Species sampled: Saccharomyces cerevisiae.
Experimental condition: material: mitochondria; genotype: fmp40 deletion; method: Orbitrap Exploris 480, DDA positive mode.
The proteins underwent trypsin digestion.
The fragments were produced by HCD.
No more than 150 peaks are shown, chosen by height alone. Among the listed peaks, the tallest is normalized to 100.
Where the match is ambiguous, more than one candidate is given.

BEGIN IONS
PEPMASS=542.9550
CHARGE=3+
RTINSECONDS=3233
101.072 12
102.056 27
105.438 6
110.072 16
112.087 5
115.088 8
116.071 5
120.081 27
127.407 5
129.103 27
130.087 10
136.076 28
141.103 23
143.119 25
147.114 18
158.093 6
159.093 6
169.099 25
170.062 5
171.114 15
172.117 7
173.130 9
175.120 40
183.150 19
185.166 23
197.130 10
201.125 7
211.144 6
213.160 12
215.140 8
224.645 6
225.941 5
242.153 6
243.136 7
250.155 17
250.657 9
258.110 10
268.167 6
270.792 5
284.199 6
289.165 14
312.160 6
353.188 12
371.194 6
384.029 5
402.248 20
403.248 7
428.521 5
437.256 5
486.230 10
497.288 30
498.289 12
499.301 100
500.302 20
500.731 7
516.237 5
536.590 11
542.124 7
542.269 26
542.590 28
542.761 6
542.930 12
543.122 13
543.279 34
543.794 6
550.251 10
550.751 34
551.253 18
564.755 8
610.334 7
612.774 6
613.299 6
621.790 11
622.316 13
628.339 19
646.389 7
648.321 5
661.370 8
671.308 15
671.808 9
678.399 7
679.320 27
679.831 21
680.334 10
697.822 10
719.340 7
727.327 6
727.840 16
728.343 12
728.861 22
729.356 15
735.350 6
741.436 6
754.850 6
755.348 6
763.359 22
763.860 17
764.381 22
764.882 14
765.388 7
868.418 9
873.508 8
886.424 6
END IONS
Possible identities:
#1 ELQEIDASLEPLGGR (90%)
Modifications: none; Molecular formula: C69H115N19O26; Calculated monoisotopic mass: 1625.8261 Da; Share of listed intensity explained: 26%; Backbone bonds with an ion: 8 of 14; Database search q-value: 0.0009; Measured neutral mass: 1625.843 Da; Order not shown by the fragments: E1-L2, E4-S8
Labelled peaks: 101.072 -> immonium Q, 102.056 -> a1, 112.087 -> immonium R-NH3, 158.093 -> y1-NH3, 175.120 -> y1, 215.140 -> a2, 243.136 -> b2, 250.155 -> y5(2+), 250.657 -> y5(2+) M+1, 268.167 -> internal PLG, 289.165 -> y3, 353.188 -> b3-H2O, 371.194 -> b3, 402.248 -> y4, 403.248 -> y4 M+1, 499.301 -> y5, 500.302 -> y5 M+1, 610.334 -> y6-H2O, 628.339 -> y6, 741.436 -> y7, 868.418 -> b8-H2O, 886.424 -> b8